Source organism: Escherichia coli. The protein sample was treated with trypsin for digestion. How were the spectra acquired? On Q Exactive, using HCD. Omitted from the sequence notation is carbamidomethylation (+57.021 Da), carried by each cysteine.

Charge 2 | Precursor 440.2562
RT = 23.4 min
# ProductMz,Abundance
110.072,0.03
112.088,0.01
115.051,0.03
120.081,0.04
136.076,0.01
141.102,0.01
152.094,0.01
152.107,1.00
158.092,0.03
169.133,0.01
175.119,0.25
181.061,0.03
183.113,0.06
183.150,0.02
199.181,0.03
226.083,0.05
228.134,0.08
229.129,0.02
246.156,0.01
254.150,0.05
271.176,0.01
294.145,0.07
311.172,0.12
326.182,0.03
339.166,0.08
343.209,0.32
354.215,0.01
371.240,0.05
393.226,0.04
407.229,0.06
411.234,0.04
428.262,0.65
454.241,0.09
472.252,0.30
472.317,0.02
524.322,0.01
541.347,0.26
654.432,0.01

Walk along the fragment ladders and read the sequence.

Neutral mass 878.498 Da (precursor m/z 440.2562, 2+).

y series, C-terminal end first, starting from the mass of water plus a proton (19.018):
y1 175.119: +156.101 = R
y(n) 371.240: +196.121 = a gap (could be P + V, in either order)
y(n) 428.262: +57.022 = G
y(n) 541.347: +113.085 = L/I
y(n) 654.432: +113.085 = L/I
MH+ minus the last y ion: 225.07 = a gap, left open

Take a proton (1.007) as the start and read the b series from the N-terminus:
b(n) 226.083: +225.076 = a gap, left open
b(n) 339.166: +113.083 = L/I

Putting the steps together: (225.076 Da)LLG(196.121 Da)R. This is not a full sequence. L = Leu or Ile.

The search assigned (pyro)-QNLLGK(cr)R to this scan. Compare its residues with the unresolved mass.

(pyro)-QN weighs 225.075, for the gap of 225.076.
K(cr) weighs 196.121, for the gap of 196.121.
The peptide's calculated mass is 878.497 Da.

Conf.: 99%
Assigned peaks:
| m/z | ion |
|---|---|
| 428.26 | y3 |
| 541.35 | y4 |
| 175.12 | y1 |
| 311.17 | a3 |
| 339.17 | b3 |
| 226.08 | b2 |
| 371.24 | y2 |
| 411.23 | y3-NH3 |
| 158.09 | y1-NH3 |
| 112.09 | immonium R-NH3 |
| 271.18 | y4++ |
| 524.32 | y4-NH3 |
| 354.22 | y2-NH3 |
| 654.43 | y5 |